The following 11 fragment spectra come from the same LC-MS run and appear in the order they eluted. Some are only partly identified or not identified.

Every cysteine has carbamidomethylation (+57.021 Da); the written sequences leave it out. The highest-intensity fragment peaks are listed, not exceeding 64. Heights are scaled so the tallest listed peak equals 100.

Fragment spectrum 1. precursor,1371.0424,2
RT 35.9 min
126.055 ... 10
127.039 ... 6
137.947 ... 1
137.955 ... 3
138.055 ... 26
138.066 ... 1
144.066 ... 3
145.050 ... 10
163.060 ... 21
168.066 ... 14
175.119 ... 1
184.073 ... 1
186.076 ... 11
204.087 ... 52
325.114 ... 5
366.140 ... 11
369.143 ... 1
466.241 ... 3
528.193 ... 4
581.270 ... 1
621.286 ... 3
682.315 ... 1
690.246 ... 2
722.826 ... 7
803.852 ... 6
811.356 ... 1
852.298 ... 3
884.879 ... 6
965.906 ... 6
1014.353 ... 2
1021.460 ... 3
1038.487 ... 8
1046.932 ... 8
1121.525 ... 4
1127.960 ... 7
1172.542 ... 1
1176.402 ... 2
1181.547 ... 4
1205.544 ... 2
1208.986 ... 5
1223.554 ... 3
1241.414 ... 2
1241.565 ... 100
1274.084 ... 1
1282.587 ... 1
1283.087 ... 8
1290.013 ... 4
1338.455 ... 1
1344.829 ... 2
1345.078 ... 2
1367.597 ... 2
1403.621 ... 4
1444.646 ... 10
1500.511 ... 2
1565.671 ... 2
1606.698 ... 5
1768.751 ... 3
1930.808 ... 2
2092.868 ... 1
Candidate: LN(HexNAc2Hex8)ETDYQR 90%
Backbone bonds with an ion: 5 of 7
Neutral mass: 2740.070 Da
Identified fragments: 138.055 -> HexNAc fragment, 144.066 -> HexNAc fragment, 168.066 -> HexNAc-2H2O, 175.119 -> y1, 186.076 -> HexNAc-H2O, 204.087 -> HexNAc, 366.140 -> HexHexNAc, 466.241 -> y3, 528.193 -> Hex2HexNAc, 581.270 -> y4, 621.286 -> Y1 2+, 682.315 -> y5, 722.826 -> Y2 2+, 803.852 -> Y3 2+, 811.356 -> y6, 884.879 -> Y4 2+, 965.906 -> Y5 2+, 1038.487 -> Y0, 1241.565 -> Y1, 1444.646 -> Y2, 1606.698 -> Y3, 1768.751 -> Y4, 1930.808 -> Y5

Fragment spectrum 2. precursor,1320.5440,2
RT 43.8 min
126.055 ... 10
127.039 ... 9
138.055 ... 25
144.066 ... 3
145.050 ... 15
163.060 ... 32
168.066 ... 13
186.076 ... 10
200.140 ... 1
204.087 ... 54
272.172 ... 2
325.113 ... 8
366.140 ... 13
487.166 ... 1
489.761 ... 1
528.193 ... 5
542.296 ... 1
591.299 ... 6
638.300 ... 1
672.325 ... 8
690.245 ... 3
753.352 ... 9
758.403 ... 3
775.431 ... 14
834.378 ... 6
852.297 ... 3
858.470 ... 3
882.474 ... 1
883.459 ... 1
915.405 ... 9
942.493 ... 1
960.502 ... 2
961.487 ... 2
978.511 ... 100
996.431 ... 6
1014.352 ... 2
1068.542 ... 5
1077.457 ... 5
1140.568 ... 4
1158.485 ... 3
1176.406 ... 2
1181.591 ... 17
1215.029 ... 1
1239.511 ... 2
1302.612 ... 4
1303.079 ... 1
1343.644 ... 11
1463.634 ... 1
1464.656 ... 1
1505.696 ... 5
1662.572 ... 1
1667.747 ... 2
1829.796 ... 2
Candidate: not identified
Neutral mass: 2639.073 Da

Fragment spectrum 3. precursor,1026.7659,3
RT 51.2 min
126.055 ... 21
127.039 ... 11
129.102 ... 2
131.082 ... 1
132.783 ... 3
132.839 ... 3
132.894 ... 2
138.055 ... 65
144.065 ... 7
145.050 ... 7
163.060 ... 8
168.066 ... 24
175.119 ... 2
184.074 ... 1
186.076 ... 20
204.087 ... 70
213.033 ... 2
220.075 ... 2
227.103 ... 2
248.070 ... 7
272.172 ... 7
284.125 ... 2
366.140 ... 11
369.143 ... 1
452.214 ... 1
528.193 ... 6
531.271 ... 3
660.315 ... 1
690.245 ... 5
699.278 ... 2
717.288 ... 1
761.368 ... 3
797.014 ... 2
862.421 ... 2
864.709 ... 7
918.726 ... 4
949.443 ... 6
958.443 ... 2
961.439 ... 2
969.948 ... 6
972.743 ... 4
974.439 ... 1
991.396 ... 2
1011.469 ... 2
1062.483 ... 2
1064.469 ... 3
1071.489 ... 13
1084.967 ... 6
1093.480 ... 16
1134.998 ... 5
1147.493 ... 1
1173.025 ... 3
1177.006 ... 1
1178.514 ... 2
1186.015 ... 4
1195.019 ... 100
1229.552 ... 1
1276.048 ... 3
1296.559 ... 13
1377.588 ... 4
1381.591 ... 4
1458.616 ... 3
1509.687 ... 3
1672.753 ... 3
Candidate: SCPEGSVYKN(HexNAc2Hex3)DSTTECVPR 90%
Backbone bonds with an ion: 10 of 18
Neutral mass: 3077.276 Da
Identified fragments: 138.055 -> HexNAc fragment, 144.065 -> HexNAc fragment, 168.066 -> HexNAc-2H2O, 175.119 -> y1, 186.076 -> HexNAc-H2O, 204.087 -> HexNAc, 220.075 -> a2, 227.103 -> int(PE), 248.070 -> b2, 272.172 -> y2, 284.125 -> int(PEG), 366.140 -> HexHexNAc, 528.193 -> Hex2HexNAc, 531.271 -> y4, 660.315 -> y5, 699.278 -> b7-H2O, 717.288 -> b7, 761.368 -> y6, 797.014 -> Y1 3+, 864.709 -> Y2 3+, 918.726 -> Y3 3+, 949.443 -> y8, 961.439 -> y17-NH3 2+, 969.948 -> y17 2+, 972.743 -> Y4 3+, 1064.469 -> y9, 1093.480 -> Y0 2+, 1178.514 -> y10, 1195.019 -> Y1 2+, 1296.559 -> Y2 2+, 1377.588 -> Y3 2+, 1458.616 -> Y4 2+

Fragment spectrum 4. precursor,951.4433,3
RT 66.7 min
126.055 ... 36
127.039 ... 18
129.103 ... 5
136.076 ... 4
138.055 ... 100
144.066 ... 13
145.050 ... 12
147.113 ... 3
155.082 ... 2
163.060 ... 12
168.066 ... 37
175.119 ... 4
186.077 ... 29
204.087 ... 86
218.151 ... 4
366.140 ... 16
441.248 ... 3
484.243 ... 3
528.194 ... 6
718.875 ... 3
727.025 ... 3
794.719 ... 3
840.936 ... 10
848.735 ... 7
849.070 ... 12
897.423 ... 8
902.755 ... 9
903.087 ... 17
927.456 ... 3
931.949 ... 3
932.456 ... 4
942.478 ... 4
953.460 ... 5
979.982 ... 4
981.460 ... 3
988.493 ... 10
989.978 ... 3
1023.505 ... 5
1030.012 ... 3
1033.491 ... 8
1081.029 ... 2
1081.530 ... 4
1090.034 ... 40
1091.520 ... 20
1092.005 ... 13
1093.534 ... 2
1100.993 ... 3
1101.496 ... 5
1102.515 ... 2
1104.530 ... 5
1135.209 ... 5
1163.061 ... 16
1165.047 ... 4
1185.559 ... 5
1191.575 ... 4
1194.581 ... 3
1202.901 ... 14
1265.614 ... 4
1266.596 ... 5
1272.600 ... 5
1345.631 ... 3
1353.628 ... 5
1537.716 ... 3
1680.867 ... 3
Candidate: IPDSAINATSERPNYEAK, glycosylated (about 876 Da of glycan, composition uncertain) 90%
Neutral mass: 2851.308 Da
Identified fragments: 129.103 -> y1-H2O, 136.076 -> imm(Y), 138.055 -> HexNAc fragment, 144.066 -> HexNAc fragment, 147.113 -> y1, 168.066 -> HexNAc-2H2O, 186.077 -> HexNAc-H2O, 204.087 -> HexNAc, 218.151 -> y2, 366.140 -> HexHexNAc, 484.243 -> b5, 528.194 -> Hex2HexNAc, 727.025 -> Y1 3+, 794.719 -> Y2 3+, 848.735 -> Y3 3+, 849.070 -> Y3 3+ 13C, 902.755 -> Y4 3+, 903.087 -> Y4 3+ 13C, 931.949 -> y17 2+, 932.456 -> y17 2+ 13C, 953.460 -> b10-NH3, 988.493 -> y8-H2O, 1081.530 -> b11-H2O, 1090.034 -> Y1 2+, 1093.534 -> y9, 1163.061 -> Y1+Fuc 2+, 1191.575 -> Y2 2+, 1194.581 -> y10, 1265.614 -> y11, 1272.600 -> Y3 2+, 1353.628 -> Y4 2+

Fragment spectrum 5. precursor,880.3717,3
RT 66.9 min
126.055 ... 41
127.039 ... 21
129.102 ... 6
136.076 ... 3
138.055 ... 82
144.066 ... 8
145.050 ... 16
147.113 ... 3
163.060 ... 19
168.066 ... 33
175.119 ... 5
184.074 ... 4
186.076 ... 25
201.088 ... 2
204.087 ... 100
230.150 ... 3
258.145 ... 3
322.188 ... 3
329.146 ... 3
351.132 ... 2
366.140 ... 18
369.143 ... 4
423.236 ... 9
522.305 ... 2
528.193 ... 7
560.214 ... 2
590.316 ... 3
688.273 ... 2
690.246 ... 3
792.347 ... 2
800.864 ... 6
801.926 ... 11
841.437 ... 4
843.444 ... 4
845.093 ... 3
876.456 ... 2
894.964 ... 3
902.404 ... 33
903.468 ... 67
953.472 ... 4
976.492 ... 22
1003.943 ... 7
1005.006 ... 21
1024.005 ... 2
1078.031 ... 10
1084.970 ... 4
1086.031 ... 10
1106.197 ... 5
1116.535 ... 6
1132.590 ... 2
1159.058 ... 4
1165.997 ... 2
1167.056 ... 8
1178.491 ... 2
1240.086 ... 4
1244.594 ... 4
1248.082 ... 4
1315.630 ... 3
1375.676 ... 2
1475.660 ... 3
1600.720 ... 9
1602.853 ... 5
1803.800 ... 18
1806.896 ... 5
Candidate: AEQCAQYNN(HexNAc2Hex3Fuc1)VTFR 90%
Backbone bonds with an ion: 8 of 12
Neutral mass: 2638.093 Da
Identified fragments: 136.076 -> imm(Y), 138.055 -> HexNAc fragment, 144.066 -> HexNAc fragment, 168.066 -> HexNAc-2H2O, 175.119 -> y1, 186.076 -> HexNAc-H2O, 201.088 -> b2, 204.087 -> HexNAc, 322.188 -> y2, 329.146 -> b3, 366.140 -> HexHexNAc, 423.236 -> y3, 522.305 -> y4, 528.193 -> Hex2HexNAc, 560.214 -> b5, 688.273 -> b6, 800.864 -> Y0 2+, 902.404 -> Y1 2+, 1003.943 -> Y2 2+, 1084.970 -> Y3 2+, 1165.997 -> Y4 2+, 1178.491 -> b10, 1600.720 -> Y0, 1803.800 -> Y1

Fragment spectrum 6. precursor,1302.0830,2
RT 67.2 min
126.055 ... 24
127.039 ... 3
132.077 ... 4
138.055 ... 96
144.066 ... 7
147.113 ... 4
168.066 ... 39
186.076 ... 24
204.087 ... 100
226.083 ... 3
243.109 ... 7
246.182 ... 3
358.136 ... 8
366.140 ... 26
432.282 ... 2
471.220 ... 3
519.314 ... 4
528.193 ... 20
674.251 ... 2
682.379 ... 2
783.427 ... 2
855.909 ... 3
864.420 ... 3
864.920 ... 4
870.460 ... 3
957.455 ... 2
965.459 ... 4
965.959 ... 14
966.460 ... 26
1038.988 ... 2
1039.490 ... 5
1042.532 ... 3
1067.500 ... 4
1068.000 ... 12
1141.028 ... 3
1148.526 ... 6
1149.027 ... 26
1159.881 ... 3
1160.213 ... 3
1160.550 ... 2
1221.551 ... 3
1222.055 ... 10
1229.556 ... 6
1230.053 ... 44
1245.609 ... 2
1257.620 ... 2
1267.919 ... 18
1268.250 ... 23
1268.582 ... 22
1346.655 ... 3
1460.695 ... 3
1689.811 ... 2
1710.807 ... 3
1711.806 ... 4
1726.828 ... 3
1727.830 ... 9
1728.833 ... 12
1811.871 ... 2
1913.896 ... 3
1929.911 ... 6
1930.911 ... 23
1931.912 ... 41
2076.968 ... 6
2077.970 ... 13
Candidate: NQDLNTGN(HexNAc2Hex2Fuc1)STYSSVVK 90%
Backbone bonds with an ion: 10 of 15
Neutral mass: 2602.151 Da
Identified fragments: 138.055 -> HexNAc fragment, 144.066 -> HexNAc fragment, 147.113 -> y1, 168.066 -> HexNAc-2H2O, 186.076 -> HexNAc-H2O, 204.087 -> HexNAc, 226.083 -> b2-NH3, 243.109 -> b2, 246.182 -> y2, 358.136 -> b3, 366.140 -> HexHexNAc, 432.282 -> y4, 471.220 -> b4, 519.314 -> y5, 528.193 -> Hex2HexNAc, 682.379 -> y6, 783.427 -> y7, 870.460 -> y8, 965.459 -> Y1 2+, 1726.828 -> Y0, 1929.911 -> Y1

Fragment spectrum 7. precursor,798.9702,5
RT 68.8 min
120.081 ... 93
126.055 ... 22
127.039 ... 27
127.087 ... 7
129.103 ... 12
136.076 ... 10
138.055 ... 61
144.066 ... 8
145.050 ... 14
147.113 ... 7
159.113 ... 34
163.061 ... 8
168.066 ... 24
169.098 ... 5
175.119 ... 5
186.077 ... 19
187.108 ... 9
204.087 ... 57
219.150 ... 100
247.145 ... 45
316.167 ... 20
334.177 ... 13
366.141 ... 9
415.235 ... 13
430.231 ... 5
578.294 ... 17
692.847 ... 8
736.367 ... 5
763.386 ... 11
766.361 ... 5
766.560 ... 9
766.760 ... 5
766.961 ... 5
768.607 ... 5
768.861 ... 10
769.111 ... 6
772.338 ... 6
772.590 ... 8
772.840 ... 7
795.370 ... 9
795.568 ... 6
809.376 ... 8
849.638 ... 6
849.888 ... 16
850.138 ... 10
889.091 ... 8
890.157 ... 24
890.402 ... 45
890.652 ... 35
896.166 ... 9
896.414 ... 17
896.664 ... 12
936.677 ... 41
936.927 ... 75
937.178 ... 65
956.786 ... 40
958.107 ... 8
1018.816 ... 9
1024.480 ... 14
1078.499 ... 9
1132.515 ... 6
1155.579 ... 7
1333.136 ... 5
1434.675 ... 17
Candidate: no reliable match
Neutral mass: 3989.815 Da

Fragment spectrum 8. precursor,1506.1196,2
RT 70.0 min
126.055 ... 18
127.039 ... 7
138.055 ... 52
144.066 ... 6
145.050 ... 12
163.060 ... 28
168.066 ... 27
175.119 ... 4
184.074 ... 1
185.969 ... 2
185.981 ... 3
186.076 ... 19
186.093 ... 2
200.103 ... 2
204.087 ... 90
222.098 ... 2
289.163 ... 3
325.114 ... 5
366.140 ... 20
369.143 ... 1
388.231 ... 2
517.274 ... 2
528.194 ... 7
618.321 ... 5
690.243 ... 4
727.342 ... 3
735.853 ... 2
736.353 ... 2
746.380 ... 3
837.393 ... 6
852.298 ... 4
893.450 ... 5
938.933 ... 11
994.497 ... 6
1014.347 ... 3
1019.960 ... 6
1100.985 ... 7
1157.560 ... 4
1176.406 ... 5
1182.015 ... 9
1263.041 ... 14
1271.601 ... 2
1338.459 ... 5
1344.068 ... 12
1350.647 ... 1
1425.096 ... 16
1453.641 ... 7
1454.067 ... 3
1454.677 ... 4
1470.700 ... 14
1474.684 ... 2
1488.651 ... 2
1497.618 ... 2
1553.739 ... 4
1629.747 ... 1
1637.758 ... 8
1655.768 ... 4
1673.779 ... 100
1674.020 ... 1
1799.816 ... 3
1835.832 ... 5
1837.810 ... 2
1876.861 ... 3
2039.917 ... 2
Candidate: AQN(HexNAc2Hex7)YTFQTEVNR 90%
Backbone bonds with an ion: 10 of 11
Neutral mass: 3010.225 Da
Identified fragments: 138.055 -> HexNAc fragment, 144.066 -> HexNAc fragment, 168.066 -> HexNAc-2H2O, 175.119 -> y1, 186.076 -> HexNAc-H2O, 200.103 -> b2, 204.087 -> HexNAc, 289.163 -> y2, 366.140 -> HexHexNAc, 388.231 -> y3, 517.274 -> y4, 528.194 -> Hex2HexNAc, 618.321 -> y5, 735.853 -> Y0 2+, 736.353 -> Y0 2+ 13C, 746.380 -> y6, 837.393 -> Y1 2+, 893.450 -> y7, 938.933 -> Y2 2+, 994.497 -> y8, 1019.960 -> Y3 2+, 1100.985 -> Y4 2+, 1157.560 -> y9, 1182.015 -> Y5 2+, 1271.601 -> y10, 1470.700 -> Y0, 1673.779 -> Y1, 1876.861 -> Y2

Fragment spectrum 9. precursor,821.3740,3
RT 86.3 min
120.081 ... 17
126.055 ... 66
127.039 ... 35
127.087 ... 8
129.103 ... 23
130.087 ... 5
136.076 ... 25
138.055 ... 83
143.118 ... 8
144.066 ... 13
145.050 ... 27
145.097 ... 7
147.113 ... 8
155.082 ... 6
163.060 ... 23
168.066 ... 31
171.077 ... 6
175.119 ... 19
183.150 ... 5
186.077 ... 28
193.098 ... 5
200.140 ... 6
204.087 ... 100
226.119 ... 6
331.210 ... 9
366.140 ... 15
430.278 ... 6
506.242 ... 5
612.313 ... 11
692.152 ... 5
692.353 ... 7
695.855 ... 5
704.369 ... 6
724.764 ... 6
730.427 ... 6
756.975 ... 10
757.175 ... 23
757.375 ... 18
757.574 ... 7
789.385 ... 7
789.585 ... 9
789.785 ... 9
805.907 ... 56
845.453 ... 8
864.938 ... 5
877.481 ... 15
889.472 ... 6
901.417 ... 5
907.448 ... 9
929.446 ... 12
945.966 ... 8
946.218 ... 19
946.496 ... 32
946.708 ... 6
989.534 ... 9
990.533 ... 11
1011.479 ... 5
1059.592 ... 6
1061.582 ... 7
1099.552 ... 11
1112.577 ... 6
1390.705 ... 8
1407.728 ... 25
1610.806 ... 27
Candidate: FSN(HexNAc2Hex4)ITDNSVVGVR 90%
Backbone bonds with an ion: 7 of 12
Neutral mass: 2461.100 Da
Identified fragments: 120.081 -> imm(F), 138.055 -> HexNAc fragment, 144.066 -> HexNAc fragment, 168.066 -> HexNAc-2H2O, 175.119 -> y1, 186.077 -> HexNAc-H2O, 204.087 -> HexNAc, 331.210 -> y3, 366.140 -> HexHexNAc, 430.278 -> y4, 704.369 -> Y0 2+, 730.427 -> y7, 805.907 -> Y1 2+, 845.453 -> y8, 907.448 -> Y2 2+, 946.496 -> y9, 1059.592 -> y10, 1407.728 -> Y0, 1610.806 -> Y1

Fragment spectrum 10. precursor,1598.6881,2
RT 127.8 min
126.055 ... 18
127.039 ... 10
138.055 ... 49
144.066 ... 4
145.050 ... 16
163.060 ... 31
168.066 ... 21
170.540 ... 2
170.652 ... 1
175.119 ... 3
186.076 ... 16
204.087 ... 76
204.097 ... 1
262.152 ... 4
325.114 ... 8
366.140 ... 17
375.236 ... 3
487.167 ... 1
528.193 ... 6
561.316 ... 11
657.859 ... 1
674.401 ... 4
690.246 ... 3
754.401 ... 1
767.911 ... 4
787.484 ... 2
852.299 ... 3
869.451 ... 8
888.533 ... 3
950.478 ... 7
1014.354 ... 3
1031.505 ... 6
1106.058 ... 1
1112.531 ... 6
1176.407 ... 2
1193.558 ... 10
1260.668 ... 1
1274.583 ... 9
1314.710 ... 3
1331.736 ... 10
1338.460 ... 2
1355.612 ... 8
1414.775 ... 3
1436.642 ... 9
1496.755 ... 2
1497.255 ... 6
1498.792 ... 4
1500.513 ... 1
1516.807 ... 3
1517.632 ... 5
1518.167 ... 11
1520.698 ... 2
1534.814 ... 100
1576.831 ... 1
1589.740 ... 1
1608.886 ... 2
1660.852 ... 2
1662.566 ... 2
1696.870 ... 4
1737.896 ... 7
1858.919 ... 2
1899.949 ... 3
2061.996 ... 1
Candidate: LSN(HexNAc2Hex9)ETLIWISR 90%
Backbone bonds with an ion: 7 of 10
Neutral mass: 3195.362 Da
Identified fragments: 138.055 -> HexNAc fragment, 144.066 -> HexNAc fragment, 168.066 -> HexNAc-2H2O, 175.119 -> y1, 186.076 -> HexNAc-H2O, 204.087 -> HexNAc, 262.152 -> y2, 366.140 -> HexHexNAc, 375.236 -> y3, 528.193 -> Hex2HexNAc, 561.316 -> y4, 674.401 -> y5, 754.401 -> b7-NH3, 767.911 -> Y1 2+, 787.484 -> y6, 869.451 -> Y2 2+, 888.533 -> y7, 950.478 -> Y3 2+, 1031.505 -> Y4 2+, 1112.531 -> Y5 2+, 1331.736 -> Y0, 1534.814 -> Y1, 1737.896 -> Y2, 1899.949 -> Y3, 2061.996 -> Y4

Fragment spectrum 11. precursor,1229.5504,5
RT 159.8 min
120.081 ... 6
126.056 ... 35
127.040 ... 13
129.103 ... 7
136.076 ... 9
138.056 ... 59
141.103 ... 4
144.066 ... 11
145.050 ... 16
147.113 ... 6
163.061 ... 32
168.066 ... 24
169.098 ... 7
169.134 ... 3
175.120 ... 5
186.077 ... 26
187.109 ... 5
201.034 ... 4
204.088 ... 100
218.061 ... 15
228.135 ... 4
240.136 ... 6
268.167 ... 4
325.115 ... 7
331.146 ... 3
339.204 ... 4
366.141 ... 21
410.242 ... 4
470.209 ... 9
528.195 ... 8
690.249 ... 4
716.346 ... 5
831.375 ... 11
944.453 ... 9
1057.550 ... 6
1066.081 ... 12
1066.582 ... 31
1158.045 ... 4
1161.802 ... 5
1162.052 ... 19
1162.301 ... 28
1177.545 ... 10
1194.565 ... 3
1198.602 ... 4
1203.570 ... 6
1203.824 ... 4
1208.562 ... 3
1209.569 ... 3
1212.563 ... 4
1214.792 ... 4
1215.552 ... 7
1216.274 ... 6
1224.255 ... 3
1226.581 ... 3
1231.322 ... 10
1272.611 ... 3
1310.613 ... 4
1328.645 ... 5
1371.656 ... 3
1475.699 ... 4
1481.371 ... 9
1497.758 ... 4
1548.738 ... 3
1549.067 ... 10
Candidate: GCISSVLQGVRPCVGNEYANHINDAQNSTNQLIDFVCYK carrying about 1703 Da of N-glycan of unsettled composition 90%
Neutral mass: 6142.716 Da
Identified fragments: 120.081 -> imm(F), 129.103 -> y1-H2O, 136.076 -> imm(Y), 138.056 -> HexNAc fragment, 144.066 -> HexNAc fragment, 147.113 -> y1, 168.066 -> HexNAc-2H2O, 169.098 -> int(SV-H2O), 186.077 -> HexNAc-H2O, 187.109 -> int(SV), 204.088 -> HexNAc, 218.061 -> b2, 228.135 -> int(IN), 331.146 -> b3, 366.141 -> HexHexNAc, 470.209 -> y3, 528.195 -> Hex2HexNAc, 716.346 -> y5, 831.375 -> y6, 944.453 -> y7, 1057.550 -> y8, 1161.802 -> Y1 4+, 1162.052 -> Y1 4+ 13C, 1162.301 -> Y1 4+ 13C2, 1212.563 -> Y2 4+, 1548.738 -> Y1 3+, 1549.067 -> Y1 3+ 13C

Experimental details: The sample comes from Bombyx mori. Recorded for this sample: extract: HILIC glycopeptide enrichment, trypsin in-solution digest. The proteins were cleaved with trypsin. Setup: Q Exactive HF, HCD.